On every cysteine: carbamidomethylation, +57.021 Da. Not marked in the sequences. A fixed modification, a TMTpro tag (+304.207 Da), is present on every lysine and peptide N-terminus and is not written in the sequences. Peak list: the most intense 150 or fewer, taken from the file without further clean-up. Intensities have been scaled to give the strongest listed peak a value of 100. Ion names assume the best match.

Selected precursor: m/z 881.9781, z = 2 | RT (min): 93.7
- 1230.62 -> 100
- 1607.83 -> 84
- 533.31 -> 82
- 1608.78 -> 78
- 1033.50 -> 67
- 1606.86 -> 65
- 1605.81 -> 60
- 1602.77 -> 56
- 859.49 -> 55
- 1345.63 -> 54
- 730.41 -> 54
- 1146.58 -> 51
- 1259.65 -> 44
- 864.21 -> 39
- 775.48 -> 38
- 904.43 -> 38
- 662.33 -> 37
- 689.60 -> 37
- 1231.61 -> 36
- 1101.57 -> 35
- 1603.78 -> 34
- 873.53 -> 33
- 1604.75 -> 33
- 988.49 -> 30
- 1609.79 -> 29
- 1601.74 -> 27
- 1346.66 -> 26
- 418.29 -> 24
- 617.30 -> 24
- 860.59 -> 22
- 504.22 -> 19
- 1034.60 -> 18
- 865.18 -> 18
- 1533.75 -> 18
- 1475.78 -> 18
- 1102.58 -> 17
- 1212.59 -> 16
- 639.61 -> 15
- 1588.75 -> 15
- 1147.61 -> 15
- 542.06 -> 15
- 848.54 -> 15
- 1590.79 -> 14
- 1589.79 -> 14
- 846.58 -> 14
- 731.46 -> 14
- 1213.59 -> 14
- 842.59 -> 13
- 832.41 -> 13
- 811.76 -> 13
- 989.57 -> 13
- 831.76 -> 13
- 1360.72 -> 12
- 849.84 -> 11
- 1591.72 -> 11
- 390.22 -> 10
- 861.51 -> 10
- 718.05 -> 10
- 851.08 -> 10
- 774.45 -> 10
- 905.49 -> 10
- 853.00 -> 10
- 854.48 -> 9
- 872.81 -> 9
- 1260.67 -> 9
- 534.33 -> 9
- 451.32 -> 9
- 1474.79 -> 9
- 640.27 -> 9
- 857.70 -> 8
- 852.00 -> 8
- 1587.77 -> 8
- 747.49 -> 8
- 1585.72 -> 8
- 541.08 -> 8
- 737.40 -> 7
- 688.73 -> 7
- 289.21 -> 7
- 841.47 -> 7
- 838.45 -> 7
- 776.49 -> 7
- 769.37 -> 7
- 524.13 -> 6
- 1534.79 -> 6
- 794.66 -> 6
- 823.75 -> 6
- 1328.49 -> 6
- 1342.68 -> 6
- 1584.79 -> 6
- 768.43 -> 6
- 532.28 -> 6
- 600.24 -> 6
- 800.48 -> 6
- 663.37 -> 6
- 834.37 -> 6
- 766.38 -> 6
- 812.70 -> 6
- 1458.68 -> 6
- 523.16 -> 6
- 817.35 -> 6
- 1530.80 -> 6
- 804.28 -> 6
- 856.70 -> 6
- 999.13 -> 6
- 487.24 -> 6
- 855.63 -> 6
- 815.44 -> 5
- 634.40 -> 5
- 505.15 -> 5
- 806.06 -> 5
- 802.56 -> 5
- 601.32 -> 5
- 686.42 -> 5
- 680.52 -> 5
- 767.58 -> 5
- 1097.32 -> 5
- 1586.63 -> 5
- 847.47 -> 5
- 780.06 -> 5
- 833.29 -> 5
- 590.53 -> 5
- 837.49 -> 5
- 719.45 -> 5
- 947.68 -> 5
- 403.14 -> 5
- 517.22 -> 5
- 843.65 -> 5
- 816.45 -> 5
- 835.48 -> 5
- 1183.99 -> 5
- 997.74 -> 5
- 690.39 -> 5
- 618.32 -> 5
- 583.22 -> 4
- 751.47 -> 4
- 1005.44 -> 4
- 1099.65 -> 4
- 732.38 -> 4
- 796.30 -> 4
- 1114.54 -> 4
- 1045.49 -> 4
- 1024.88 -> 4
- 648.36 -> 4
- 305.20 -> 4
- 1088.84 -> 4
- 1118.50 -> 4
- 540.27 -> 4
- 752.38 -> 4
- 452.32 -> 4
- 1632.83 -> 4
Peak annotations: y2+ = 289.21 | y3+ = 403.14 | y4+ = 504.22 | y5+ = 617.30 | y6+ = 730.41 | y7+ = 859.49 | y8+ = 988.49 | y9+ = 1101.57 | y10+ = 1230.62 | y11+ = 1345.63 | b1+ = 418.29 | b2+ = 533.31 | b3+ = 662.33 | b4+ = 775.48 | b5+ = 904.43 | b6+ = 1033.50 | b7+ = 1146.58 | b8+ = 1259.65 | b9+ = 1360.72 | b10+ = 1474.79 | b11+ = 1588.75 | y4-NH3+ = 487.24 | y5-NH3+ = 600.24 | y7-H2O+ = 841.47 | y10-H2O+ = 1212.59 | b9-H2O+ = 1342.68 | a1+ = 390.22 | a3+ = 634.40 | a4+ = 747.49 | precursor-H2O++ = 872.81 | y4+ isotope = 505.15 | b2+ isotope = 534.33 | y5+ isotope = 618.32 | b3+ isotope = 663.37 | y6+ isotope = 731.46 | b4+ isotope = 776.49 | y7+ isotope = 860.59 | b5+ isotope = 905.49 | y8+ isotope = 989.57 | b6+ isotope = 1034.60 | y9+ isotope = 1102.58 | b7+ isotope = 1147.61 | y10+ isotope = 1231.61 | b8+ isotope = 1260.67 | y11+ isotope = 1346.66 | b11+ isotope = 1589.79
Top hit: LDELEELLTNNR, probability 99%
Formula: C69[13C]7H128N18[15N]2O27
Calculated monoisotopic mass: 1761.9433 Da
Error: -1.0 ppm
Bond coverage: 11 of 11
Source protein: NADH dehydrogenase [ubiquinone] iron-sulfur protein 2, mitochondrial (NDUFS2, O75306)
Location: 255-266
Species: Homo sapiens
Measured neutral mass: 1761.942 Da
Order not shown by the fragments: none

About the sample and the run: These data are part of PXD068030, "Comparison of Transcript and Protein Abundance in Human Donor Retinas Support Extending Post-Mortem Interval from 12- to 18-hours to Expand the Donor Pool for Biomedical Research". The material is from Homo sapiens. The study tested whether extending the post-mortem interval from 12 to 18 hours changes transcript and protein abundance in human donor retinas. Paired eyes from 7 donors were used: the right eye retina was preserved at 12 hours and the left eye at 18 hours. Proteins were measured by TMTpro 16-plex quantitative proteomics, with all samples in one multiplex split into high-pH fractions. Sample details: material: retina (macular punch inferior to fovea); mixed in multiplex: post-mortem interval 12 h and 18 h, 7 donors; fraction: high pH fraction 25% acetonitrile. Protein digestion was performed with trypsin. Tandem mass spectra were obtained on Orbitrap Eclipse by means of CID fragmentation. Low-resolution MS/MS; allow 0.5 m/z on fragment masses.